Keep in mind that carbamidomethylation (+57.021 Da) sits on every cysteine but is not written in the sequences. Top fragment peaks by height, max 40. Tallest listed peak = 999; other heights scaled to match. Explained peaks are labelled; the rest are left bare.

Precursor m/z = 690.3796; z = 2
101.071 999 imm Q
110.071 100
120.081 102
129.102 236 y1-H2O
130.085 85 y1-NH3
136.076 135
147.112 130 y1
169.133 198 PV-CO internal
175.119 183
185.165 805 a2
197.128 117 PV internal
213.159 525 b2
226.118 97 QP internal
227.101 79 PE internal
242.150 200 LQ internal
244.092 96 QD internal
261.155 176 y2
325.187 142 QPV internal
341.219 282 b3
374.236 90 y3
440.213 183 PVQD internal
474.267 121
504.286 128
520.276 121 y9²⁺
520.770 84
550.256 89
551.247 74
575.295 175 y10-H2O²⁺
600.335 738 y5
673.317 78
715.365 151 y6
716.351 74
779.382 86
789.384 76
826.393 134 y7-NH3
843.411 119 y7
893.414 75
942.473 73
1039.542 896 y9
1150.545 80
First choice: VLQPVQDPELNK (confidence 0.99)
Modifications: none; Molecular formula: C61H102N16O20; Error: -0.7 ppm; Share of listed intensity explained: 81%; Precursor neutral mass: 1378.745 Da

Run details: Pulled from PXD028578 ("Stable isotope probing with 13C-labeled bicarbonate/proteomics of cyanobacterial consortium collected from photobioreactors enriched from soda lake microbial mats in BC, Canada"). Sample conditions: organism: cyanobacterial consortium (Candidatus Phormidium alkaliphilum with heterotrophic bacteria); material: cell pellet; treatment: 13C-bicarbonate (2% 13C); setting: stirred photobioreactor, 16:8 h light:dark. The digesting enzyme was trypsin. Measured on Q Exactive (HCD).